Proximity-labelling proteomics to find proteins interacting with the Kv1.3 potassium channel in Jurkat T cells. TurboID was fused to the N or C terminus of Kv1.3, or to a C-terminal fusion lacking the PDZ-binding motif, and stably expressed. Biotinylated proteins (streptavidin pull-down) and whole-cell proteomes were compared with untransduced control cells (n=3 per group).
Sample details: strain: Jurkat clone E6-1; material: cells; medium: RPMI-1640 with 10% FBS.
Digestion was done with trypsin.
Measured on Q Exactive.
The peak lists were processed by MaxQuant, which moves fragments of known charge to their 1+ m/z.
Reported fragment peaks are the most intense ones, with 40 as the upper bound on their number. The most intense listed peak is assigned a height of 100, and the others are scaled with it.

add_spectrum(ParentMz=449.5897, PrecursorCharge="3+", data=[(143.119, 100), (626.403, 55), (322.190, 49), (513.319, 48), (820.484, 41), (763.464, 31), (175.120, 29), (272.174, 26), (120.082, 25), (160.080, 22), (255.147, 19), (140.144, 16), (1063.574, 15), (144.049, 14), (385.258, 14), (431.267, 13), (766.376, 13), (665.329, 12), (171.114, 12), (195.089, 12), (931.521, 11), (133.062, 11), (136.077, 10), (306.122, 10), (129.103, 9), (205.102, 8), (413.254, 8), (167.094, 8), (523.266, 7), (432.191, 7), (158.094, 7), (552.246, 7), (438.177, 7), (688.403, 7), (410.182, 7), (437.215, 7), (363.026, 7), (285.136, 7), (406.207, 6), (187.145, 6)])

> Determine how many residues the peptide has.
Its length is 12 residues.

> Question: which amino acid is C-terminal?
Arginine [R].

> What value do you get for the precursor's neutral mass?
By the relation M = (m/z − 1.00728) × 3, M is 1345.747 Da.

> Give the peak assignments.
[(143.119, "a2"), (158.094, "y1-NH3"), (167.094, "internal-GH-CO"), (171.114, "b2"), (175.120, "y1"), (195.089, "internal-GH"), (255.147, "y2-NH3"), (272.174, "y2"), (385.258, "y3"), (438.177, "internal-DQGH"), (513.319, "y4"), (626.403, "y5"), (763.464, "y6"), (820.484, "y7"), (931.521, "y8-NH3"), (1063.574, "y9")]

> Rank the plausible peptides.
GIIDQGHIQLPR
Estimated confidence: almost certain

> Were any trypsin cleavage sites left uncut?
No missed sites.

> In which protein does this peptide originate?
Trinucleotide repeat-containing gene 6C protein (TNRC6C, Q9HCJ0), residues 635 to 646.

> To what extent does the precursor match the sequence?
We calculate m/z 449.5895, so the error is +0.5 ppm.

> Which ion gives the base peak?
Ion: a2. m/z: 143.119. Corresponds to the first 2 residues (GI), charge 1+, minus CO.